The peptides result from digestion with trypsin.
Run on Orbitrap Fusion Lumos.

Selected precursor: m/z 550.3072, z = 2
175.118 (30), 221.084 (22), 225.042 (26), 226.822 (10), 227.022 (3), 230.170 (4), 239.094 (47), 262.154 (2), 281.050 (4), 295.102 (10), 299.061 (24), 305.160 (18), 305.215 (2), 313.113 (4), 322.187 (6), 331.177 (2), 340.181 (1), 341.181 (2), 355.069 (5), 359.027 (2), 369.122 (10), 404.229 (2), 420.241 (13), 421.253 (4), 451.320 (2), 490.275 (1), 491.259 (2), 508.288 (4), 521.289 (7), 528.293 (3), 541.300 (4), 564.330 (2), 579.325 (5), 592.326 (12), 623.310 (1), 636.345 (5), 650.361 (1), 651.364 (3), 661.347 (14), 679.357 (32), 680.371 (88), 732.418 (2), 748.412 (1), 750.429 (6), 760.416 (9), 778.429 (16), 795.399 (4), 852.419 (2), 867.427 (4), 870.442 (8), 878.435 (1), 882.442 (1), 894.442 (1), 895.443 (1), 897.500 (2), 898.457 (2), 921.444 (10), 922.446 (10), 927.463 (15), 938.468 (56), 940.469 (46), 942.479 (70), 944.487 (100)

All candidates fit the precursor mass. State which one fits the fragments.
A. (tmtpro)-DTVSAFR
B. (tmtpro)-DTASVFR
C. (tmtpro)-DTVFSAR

(B)
Count of matched b and y ions: 7 for A, 11 for B and 5 for C.

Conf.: 0.99
Interpreted peaks:
ion	m/z
y1	175.12
y2-NH3	305.16
cleaved tag	305.22
y2	322.19
y3-NH3	404.23
b1	420.24
y3	421.25
y4-H2O	490.28
y4-NH3	491.26
y4	508.29
b2	521.29
parent-H2O^2	541.30
a3	564.33
y5	579.33
b3	592.33
a4	651.36
b4-H2O	661.35
b4	679.36
y6	680.37
a5	750.43
b5-H2O	760.42
b5	778.43